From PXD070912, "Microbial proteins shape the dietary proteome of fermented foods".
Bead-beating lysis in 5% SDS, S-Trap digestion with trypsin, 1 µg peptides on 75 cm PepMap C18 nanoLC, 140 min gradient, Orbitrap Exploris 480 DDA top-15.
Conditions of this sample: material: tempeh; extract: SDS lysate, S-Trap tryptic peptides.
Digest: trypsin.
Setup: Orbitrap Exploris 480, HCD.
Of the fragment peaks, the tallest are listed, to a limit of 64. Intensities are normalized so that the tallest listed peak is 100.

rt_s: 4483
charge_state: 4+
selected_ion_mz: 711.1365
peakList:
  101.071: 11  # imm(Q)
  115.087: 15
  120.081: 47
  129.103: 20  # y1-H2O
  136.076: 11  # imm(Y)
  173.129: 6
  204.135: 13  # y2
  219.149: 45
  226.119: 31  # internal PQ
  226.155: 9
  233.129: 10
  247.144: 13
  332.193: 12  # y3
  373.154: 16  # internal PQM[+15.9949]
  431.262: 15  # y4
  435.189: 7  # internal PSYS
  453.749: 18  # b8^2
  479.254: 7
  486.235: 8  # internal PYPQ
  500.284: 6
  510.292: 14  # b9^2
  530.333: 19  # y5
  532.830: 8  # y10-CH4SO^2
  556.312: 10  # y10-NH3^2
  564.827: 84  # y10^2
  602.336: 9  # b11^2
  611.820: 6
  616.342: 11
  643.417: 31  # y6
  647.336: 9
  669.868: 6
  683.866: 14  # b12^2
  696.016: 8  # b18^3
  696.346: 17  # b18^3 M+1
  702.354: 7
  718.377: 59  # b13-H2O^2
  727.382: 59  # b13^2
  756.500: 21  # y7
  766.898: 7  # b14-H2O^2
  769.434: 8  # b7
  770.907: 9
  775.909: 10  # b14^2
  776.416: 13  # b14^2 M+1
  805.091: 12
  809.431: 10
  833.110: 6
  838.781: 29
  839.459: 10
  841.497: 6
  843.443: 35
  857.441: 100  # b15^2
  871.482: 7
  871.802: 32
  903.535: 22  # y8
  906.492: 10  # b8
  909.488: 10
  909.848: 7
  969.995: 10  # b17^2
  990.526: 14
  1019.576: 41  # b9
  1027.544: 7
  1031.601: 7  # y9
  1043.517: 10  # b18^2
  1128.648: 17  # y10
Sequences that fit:
1) TLNRNGLHLPSYSPYPQM[+15.9949]IIVVQGK [almost certain, 99%]
Mods: oxidation on M18
Elemental formula: C128H205N35O36S
Calculated mass: 2840.5007 Da
Matched intensity: 66%
Backbone bonds with an ion: 16 of 24
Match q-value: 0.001
Precursor neutral mass: 2840.517 Da